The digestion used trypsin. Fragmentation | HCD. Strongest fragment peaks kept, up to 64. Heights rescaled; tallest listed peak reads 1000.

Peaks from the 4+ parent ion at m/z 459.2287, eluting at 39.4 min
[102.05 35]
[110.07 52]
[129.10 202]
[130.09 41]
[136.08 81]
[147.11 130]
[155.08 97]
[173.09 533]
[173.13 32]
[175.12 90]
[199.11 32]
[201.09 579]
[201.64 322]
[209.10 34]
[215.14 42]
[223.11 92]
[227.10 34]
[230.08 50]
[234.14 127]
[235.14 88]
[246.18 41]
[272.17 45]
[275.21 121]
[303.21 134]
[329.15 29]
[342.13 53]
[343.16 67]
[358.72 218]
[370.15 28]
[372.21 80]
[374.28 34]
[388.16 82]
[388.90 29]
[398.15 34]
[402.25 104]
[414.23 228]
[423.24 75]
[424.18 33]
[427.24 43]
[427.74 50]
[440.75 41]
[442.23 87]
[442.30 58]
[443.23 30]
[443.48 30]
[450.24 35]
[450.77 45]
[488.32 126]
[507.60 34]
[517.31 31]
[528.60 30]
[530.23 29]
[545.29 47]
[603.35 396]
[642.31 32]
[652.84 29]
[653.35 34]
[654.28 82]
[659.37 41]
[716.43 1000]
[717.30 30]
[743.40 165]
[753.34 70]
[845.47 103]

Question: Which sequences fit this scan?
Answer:
1) SYHAASQM(+15.99)AKPEDVKR, very strong, 99%

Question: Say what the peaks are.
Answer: Imm-E = 102.05; Imm-H = 110.07; Imm-Y = 136.08; y_1 = 175.12; y_3^2 = 201.64; a_2 = 223.11; y_2 = 303.21; b_3-18 = 370.15; y_6^2 = 372.21; b_3 = 388.16; y_7-17^2 = 427.74; prec-64^4 = 443.23; prec-64^4 13C = 443.48; y_4 = 517.31; y_14^3 = 528.60; b_5 = 530.23; y_9^2 = 545.29; y_11^2 = 652.84; y_6 = 743.40
Likely interfering peptide: AEIDNVKK, 2+, precursor 458.76. Ions: y_1 = 147.11; b_2 = 201.09; y_2 = 275.21; y_3 = 374.28; y_4 = 488.32; y_5 = 603.35; b_6 = 642.31; y_6 = 716.43; y_7 = 845.47